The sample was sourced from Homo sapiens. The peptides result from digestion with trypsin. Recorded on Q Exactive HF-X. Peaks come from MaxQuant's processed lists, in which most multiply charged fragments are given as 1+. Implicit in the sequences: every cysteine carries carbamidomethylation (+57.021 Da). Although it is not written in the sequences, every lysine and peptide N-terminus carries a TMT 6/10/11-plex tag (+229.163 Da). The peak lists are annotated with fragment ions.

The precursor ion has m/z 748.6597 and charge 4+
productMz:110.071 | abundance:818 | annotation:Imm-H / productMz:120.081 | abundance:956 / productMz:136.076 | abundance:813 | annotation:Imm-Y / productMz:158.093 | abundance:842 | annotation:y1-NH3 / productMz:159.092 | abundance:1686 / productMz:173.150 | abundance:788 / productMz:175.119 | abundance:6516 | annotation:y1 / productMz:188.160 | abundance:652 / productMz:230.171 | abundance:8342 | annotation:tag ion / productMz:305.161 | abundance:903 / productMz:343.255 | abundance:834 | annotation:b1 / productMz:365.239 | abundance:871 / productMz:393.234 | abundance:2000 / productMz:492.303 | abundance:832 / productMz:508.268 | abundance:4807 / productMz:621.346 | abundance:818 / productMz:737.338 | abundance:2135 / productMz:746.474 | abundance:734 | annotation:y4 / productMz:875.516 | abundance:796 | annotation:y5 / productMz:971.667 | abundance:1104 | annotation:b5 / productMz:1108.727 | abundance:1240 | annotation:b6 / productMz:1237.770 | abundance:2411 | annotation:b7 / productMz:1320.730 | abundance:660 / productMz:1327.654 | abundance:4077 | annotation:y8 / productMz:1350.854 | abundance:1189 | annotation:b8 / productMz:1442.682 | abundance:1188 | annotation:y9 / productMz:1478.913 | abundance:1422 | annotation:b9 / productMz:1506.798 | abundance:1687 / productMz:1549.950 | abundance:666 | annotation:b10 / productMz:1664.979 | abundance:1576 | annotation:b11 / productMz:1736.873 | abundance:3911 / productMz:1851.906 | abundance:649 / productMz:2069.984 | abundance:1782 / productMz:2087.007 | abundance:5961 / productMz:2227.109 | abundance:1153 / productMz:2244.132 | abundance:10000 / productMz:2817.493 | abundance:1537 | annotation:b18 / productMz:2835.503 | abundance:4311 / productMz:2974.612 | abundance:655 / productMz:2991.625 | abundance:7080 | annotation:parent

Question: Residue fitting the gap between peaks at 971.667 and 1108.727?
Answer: The difference is 137.060, which corresponds to histidine (H), residue mass 137.059.

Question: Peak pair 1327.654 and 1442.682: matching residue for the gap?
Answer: The step is 115.028; asparagine (N) with deamidation has residue mass 115.027 and matches it.

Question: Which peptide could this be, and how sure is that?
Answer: LTGIKHELQAN(deam)CYEEVKDR 0.99

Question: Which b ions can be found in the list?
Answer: b1, b5, b6, b7, b8, b9, b10, b11 and b18.

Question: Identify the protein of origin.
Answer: Cofilin-1 (CFL1, P23528), residues 128 to 146.